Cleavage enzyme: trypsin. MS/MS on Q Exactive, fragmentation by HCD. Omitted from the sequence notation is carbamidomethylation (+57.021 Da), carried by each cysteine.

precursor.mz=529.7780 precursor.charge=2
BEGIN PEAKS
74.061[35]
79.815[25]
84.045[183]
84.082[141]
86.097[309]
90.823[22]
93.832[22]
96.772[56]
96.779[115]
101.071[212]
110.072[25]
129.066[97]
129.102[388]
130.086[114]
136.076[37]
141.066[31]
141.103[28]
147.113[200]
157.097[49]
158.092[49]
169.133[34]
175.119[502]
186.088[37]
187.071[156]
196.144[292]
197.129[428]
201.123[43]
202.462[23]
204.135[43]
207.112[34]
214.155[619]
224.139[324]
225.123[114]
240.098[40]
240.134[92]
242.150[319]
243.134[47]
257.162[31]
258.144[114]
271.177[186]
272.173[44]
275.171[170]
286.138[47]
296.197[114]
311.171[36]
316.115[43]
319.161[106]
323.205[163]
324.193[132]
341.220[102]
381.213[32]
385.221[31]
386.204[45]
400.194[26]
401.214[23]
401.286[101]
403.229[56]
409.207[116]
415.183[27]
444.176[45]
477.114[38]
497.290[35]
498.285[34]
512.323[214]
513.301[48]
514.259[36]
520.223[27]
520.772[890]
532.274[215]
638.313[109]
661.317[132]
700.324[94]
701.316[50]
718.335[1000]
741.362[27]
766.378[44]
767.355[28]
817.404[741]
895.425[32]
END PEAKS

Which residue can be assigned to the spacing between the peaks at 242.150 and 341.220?
The step is 99.070; valine (V) has residue mass 99.068 and matches it.

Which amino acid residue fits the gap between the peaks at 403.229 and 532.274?
The gap amounts to 129.045; the matching residue is glutamate (E) at residue mass 129.043.

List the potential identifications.
  QLVGEEQQK	99%

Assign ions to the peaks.
E-H2O immonium (84.045) | K-NH3 immonium (84.082) | L/I immonium (86.097) | a1 (101.071) | y1-H2O (129.102) | y1-NH3 (130.086) | y1 (147.113) | internal VG (157.097) | internal GE (187.071) | a2 (214.155) | b2-H2O (224.139) | b2-NH3 (225.123) | b2 (242.150) | y2-H2O (257.162) | y2-NH3 (258.144) | y2 (275.171) | internal VGE (286.138) | internal GEE (316.115) | b3-H2O (323.205) | b3-NH3 (324.193) | b3 (341.220) | b4-NH3 (381.213) | y3-H2O (385.221) | y3-NH3 (386.204) | y7-H2O(2+) (400.194) | y3 (403.229) | y7(2+) (409.207) | internal VGEE (415.183) | y4-H2O (514.259) | precursor-H2O(2+) (520.772) | y4 (532.274) | b6-H2O (638.313) | y5 (661.317) | y6-H2O (700.324) | y6-NH3 (701.316) | y6 (718.335) | b7-H2O (766.378) | b7-NH3 (767.355) | y7 (817.404) | b8-NH3 (895.425)

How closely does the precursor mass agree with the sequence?
The m/z calculates to 529.7775, so the error is +1.0 ppm.

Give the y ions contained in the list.
y1, y2, y3, y4, y5, y6 and y7.

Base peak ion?
The identity of the m/z 718.335 peak is y6: the last 6 residues (GEEQQK), charge 1+.